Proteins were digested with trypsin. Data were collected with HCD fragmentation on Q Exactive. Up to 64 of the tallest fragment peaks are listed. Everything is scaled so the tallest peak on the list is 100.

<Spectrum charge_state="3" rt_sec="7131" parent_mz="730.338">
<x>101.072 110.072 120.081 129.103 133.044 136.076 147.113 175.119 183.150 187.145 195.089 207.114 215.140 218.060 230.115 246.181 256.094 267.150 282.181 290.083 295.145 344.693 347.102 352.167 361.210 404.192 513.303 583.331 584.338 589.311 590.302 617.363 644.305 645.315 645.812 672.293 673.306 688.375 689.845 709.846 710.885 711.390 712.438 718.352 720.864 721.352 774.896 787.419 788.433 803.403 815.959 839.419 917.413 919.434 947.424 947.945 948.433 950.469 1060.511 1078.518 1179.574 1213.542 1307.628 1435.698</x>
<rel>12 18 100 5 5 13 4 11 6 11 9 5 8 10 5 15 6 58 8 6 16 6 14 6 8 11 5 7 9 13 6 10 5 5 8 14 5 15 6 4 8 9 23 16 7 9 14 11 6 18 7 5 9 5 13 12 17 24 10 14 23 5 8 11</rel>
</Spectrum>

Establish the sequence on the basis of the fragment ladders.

Neutral mass 2187.992 Da (precursor m/z 730.338, 3+).

y series, C-terminal end first, starting from the mass of water plus a proton (19.018):
y1 175.119: +156.101 = R
y3 404.192: +229.073 = a gap, perhaps D + N
y4 589.311: +185.119 = K(+57.02)
y5 688.375: +99.064 = V
y6 803.403: +115.028 = D
y7 950.469: +147.066 = F
y8 1078.518: +128.049 = Q
y9 1179.574: +101.056 = T
y10 1307.628: +128.054 = Q
y? 1435.698: +128.070 = a gap, perhaps Q, or A + G
What is left from the last y ion to MH+: 753.30 = an unassigned stretch

b ions: N-terminus first, starting mass one proton (1.007):
b2 295.145: +294.138 = a mass that would fit F + F
b3 352.167: +57.022 = G

b 352.167 plus y 1435.698 differs from the neutral mass plus two protons by 402.14 = an unassigned stretch

Combined: {294.138}G{402.14}{128.070}QTQFDVK(cam){229.073}R. These steps give only the mass of each gap.

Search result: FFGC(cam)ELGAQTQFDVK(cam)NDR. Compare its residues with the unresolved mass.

Gap 294.138 -> FF (294.137)
Gap 402.14 -> C(cam)EL (402.157)
Gap 128.070 -> GA (128.059)
Gap 229.073 -> ND (229.070)
Peptide mass: 2188.001 Da (calculated).

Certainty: 90%
Labelled peaks: 101.072 -> immonium Q, 120.081 -> immonium F, 133.044 -> immonium C(cam), 175.119 -> y1, 218.060 -> int. GC(cam), 230.115 -> int. QT, 267.150 -> a2, 290.083 -> int. C(cam)E, 295.145 -> b2, 344.693 -> y5++, 347.102 -> int. GC(cam)E, 352.167 -> b3, 404.192 -> y3, 589.311 -> y4, 590.302 -> y9++, 645.315 -> y10-H2O++, 645.812 -> y10-NH3++, 688.375 -> y5, 689.845 -> y11++, 709.846 -> y12-NH3++, 718.352 -> y12++, 774.896 -> y13++, 803.403 -> y6, 839.419 -> y14++, 919.434 -> y15++, 947.945 -> y16++, 950.469 -> y7, 1060.511 -> y8-H2O, 1078.518 -> y8, 1179.574 -> y9, 1307.628 -> y10, 1435.698 -> y12